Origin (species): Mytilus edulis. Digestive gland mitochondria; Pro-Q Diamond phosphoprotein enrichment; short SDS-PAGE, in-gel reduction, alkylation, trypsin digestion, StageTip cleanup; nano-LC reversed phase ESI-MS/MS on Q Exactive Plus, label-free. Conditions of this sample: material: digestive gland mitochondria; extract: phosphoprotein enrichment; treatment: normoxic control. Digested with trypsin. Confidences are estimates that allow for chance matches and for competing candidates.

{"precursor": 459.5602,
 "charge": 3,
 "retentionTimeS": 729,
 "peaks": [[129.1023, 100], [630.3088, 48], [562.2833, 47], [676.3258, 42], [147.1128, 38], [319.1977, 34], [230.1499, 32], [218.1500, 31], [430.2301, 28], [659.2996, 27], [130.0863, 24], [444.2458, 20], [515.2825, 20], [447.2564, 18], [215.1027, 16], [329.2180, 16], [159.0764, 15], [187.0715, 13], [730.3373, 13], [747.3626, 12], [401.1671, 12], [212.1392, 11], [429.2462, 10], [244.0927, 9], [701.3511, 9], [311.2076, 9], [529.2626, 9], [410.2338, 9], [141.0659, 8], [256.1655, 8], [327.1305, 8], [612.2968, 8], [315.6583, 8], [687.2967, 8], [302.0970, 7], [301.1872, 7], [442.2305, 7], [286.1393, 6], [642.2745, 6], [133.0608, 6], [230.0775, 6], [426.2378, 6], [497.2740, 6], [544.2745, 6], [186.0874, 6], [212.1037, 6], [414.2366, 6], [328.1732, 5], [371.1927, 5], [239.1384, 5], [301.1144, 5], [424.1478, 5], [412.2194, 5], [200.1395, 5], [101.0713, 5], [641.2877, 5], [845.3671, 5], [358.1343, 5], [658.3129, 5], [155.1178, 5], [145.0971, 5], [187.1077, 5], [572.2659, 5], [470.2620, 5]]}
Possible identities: {"TKVDADANDQTAK": "high"}
PTMs: none | Chemical formula: C55H93N17O24 | Theoretical neutral mass: 1375.6579 Da | Cleavages seen: 11 of 12 | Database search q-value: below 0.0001 | Stretches of unproven order: T1-K2
Peak assignments: 101.0713 is Q immonium, 129.1023 is y1-H2O, 130.0863 is y1-NH3, 147.1128 is y1, 159.0764 is internal DA-CO, 186.0874 is internal AN, 187.0715 is internal DA, 187.1077 is internal VD-CO, 200.1395 is y2-H2O, 212.1392 is b2-H2O, 215.1027 is internal VD, 218.1500 is y2, 230.0775 is internal ND, 230.1499 is b2, 244.0927 is internal DQ, 286.1393 is internal VDA, 301.1144 is internal DAN, 301.1872 is y3-H2O, 302.0970 is internal DAD, 311.2076 is b3-H2O, 315.6583 is b6(2+), 319.1977 is y3, 329.2180 is b3, 358.1343 is internal NDQ, 401.1671 is internal VDAD, 414.2366 is internal KVDA, 426.2378 is b4-H2O, 429.2462 is y4-H2O, 430.2301 is y4-NH3, 444.2458 is b4, 447.2564 is y4, 497.2740 is b5-H2O, 515.2825 is b5, 544.2745 is y5-H2O, 562.2833 is y5, 612.2968 is b6-H2O, 630.3088 is b6, 658.3129 is y6-H2O, 659.2996 is y6-NH3, 676.3258 is y6, 701.3511 is b7, 730.3373 is y7-NH3, 747.3626 is y7, 845.3671 is y8-NH3